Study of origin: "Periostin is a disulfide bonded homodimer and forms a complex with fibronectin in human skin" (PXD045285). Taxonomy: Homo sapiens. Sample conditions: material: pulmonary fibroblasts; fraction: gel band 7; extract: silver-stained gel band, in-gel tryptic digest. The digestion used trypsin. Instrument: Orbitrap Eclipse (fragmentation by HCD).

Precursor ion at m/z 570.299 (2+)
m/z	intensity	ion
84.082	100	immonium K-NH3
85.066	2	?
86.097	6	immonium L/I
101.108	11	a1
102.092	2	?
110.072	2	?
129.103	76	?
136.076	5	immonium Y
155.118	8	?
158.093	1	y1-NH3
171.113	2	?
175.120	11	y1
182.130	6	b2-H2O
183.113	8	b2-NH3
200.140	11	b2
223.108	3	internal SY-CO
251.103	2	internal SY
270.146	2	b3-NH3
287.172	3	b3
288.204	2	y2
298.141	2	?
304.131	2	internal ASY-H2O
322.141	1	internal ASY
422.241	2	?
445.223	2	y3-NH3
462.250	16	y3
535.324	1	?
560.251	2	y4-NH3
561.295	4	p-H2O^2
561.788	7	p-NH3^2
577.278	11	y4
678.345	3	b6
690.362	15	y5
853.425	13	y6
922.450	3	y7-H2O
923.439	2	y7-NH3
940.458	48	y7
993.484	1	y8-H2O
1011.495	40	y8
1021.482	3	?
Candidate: KASYLDC(pam)IR (probable, 90%)
Modifications: propionamide on C7; Formula: C49H82N14O15S; Monoisotopic mass: 1138.5805 Da; Intensity explained: 78%; Order taken from the database: none